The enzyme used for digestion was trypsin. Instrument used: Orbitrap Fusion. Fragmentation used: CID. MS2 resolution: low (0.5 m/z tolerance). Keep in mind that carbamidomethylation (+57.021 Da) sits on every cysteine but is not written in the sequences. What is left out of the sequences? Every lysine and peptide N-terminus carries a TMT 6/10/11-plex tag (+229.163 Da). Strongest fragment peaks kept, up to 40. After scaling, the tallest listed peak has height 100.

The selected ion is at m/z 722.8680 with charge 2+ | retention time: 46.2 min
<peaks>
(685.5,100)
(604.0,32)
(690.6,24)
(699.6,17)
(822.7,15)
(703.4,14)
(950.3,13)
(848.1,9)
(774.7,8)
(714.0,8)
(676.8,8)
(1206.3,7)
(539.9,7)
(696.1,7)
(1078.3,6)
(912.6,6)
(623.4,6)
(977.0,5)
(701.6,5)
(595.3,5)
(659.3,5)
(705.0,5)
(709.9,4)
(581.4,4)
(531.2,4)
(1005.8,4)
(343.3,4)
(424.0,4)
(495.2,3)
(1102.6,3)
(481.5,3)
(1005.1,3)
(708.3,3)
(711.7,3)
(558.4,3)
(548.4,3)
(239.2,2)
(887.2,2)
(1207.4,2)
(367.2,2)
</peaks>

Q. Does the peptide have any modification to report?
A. The answer is no.

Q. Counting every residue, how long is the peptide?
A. The peptide has 10 residues.

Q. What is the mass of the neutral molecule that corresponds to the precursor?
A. 1443.721 Da, from (m/z − 1.00728) × 2.

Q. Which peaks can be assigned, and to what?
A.
* 367.2 = y_3
* 495.2 = y_4
* 887.2 = y_7
* 343.3 = b_1
* 558.4 = b_3
* 659.3 = b_4
* 950.3 = b_6
* 1078.3 = b_7
* 1206.3 = b_8
* 714.0 = precursor-H2O 2+
* 1207.4 = b_8 13C

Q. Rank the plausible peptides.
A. ISQTYQQQYG, confident

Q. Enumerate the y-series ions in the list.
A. y3, y4 and y7.

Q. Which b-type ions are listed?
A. b1, b3, b4, b6, b7 and b8.

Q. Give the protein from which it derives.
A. Annexin A4 (ANXA4, P09525), residues 124 to 133.

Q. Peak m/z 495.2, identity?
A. The peak at m/z 495.2 is y_4: the last 4 residues (QQYG), charge 1+.